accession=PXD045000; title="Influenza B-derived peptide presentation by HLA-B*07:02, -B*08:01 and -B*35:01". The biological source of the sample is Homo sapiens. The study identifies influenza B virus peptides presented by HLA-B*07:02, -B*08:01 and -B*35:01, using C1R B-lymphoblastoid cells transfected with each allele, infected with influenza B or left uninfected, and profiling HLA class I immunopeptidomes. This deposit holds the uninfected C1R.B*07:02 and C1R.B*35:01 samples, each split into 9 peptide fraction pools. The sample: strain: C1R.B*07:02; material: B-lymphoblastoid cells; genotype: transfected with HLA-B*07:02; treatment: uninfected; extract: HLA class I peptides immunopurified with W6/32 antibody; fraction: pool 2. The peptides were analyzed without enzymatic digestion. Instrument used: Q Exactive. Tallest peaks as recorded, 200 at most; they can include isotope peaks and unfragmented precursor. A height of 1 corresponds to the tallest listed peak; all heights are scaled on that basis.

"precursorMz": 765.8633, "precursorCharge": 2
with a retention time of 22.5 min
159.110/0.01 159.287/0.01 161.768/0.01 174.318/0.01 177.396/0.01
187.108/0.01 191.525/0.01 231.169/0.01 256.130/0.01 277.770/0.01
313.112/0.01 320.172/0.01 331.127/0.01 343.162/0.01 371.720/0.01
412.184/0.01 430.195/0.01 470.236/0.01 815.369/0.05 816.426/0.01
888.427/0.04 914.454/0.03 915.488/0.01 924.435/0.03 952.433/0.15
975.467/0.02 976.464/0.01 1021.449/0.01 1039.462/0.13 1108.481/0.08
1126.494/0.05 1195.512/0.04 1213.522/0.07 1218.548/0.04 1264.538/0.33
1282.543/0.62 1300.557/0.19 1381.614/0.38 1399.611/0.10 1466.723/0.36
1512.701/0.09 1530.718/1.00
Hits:
#1 SPREM[+15.9949]PTHSSSSVL: 99%
Calculated mass: 1529.7144 Da
Matched intensity: 77%
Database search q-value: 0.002
Protein match: Uncharacterized protein C5orf34 (C5orf34, Q96MH7)
Position in protein: 543-556
Order taken from the database: S1-E4, P6-T7
Interpreted peaks: 187.108 is int(SV), 231.169 is y_2, 470.236 is b_4, 815.369 is b_7, 888.427 is b_8-64, 914.454 is y_9, 924.435 is a_8, 952.433 is b_8, 975.467 is b_9-64, 976.464 is b_9-64+i, 1021.449 is b_9-18, 1039.462 is b_9, 1108.481 is b_10-18, 1126.494 is b_10, 1195.512 is b_11-18, 1213.522 is b_11, 1282.543 is b_12-18, 1300.557 is b_12, 1381.614 is b_13-18, 1399.611 is b_13, 1530.718 is precursor